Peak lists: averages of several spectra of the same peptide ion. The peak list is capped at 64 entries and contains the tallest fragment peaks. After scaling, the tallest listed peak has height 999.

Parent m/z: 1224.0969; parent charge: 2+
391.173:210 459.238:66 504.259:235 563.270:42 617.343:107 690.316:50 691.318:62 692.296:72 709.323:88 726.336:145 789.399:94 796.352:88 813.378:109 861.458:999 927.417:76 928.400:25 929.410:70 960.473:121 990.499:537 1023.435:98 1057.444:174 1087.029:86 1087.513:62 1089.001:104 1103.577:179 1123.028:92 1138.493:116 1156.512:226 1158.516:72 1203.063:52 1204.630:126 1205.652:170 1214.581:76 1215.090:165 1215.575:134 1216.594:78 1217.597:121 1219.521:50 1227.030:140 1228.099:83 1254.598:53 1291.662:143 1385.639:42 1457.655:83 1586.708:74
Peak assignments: 391.173 y3, 504.259 y4, 617.343 y5, 861.458 y7, 990.499 y8, 1103.577 y9, 1204.630 y10, 1291.662 y11, 563.270 b6, 726.336 b7, 813.378 b8, 928.400 b9, 1057.444 b10, 1156.512 b11, 1457.655 b14, 1586.708 b15, 1138.493 b11-H2O, 1215.090 prec-H2O++, 1215.575 prec-NH3++, 1205.652 y10 iso1
Possible peptides:
1) GFALSSYSN[Deamidated]EVSTIEPFLIDEK | firm
Modified residues: deamidation on N9 | Calculated mass: 2446.1792 Da | Share of listed intensity explained: 67% | Bond coverage: 13 of 21

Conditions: The sample is from Zea mays. Fragmented using CID.